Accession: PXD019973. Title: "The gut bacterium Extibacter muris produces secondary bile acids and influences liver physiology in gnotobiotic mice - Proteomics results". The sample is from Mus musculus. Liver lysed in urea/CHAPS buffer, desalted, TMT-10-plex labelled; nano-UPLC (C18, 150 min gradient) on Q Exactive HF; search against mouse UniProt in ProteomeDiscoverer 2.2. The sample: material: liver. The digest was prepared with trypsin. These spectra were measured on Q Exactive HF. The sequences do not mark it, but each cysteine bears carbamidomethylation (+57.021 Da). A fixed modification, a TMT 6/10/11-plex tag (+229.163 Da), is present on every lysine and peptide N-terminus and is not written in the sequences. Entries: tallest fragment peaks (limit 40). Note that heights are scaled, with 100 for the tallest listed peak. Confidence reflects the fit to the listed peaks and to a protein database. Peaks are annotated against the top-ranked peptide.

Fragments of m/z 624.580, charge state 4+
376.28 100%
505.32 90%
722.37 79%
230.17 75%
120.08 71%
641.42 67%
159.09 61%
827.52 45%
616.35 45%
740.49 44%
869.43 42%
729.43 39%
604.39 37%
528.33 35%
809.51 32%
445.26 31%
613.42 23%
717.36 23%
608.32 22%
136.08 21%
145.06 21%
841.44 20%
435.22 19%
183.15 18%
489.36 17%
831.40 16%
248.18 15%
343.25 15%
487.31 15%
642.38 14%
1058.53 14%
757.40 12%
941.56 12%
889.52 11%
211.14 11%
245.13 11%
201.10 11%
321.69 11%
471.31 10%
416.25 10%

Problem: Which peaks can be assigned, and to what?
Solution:
376.28	y(1)
505.32	y(2)
642.38	y(3)
321.69	y(3)++
757.40	y(4)
416.25	b(1)
717.36	b(3)
831.40	b(4)
1058.53	b(6)
487.31	y(2)-H2O
120.08	immonium F
159.09	immonium W
230.17	whole tag

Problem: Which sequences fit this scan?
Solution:
1. WWDNLNHLSPFVDHEK | 0.99
Likely also present: SQYNFIADVVEK/3 at m/z 624.35, with b(2) 445.26, y(3) 604.39, b(3) 608.32, b(4) 722.37, b(5) 869.43, y(6) 889.52